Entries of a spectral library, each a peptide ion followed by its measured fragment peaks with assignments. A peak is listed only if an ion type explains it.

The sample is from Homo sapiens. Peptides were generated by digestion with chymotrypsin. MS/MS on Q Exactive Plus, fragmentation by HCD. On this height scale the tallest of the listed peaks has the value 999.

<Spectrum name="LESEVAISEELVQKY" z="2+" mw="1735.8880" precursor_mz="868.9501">
<moz>136.078 182.081 199.071 215.139 217.081 228.134 243.133 257.160 310.175 312.154 328.113 330.165 346.123 387.187 420.223 421.207 438.234 441.199 445.192 459.208 530.280 537.303 540.265 558.276 611.303 629.313 650.392 742.398 779.430 908.470 995.502 1108.587 1179.623 1278.693 1494.766</moz>
<rel>137 190 118 708 458 163 927 220 562 160 145 282 267 239 254 311 372 369 172 564 169 303 194 383 252 412 192 293 154 178 999 536 893 264 298</rel>
<ann>"imm(Y)" "y1" "internal ES-H2O" "a2" "internal ES" "internal VQ" "b2" "internal QK" "y2" "b3-H2O" "internal ESE-H2O" "b3" "internal ESE" "internal SEVA" "y3-H2O" "y3-NH3" "y3" "b4-H2O" "internal ESEV" "b4" "a5" "y4" "b5-H2O" "b5" "b6-H2O" "b6" "y5" "b7" "y6" "y7" "y8" "y9" "y10" "y11" "y13"</ann>
</Spectrum>
How sure: 99%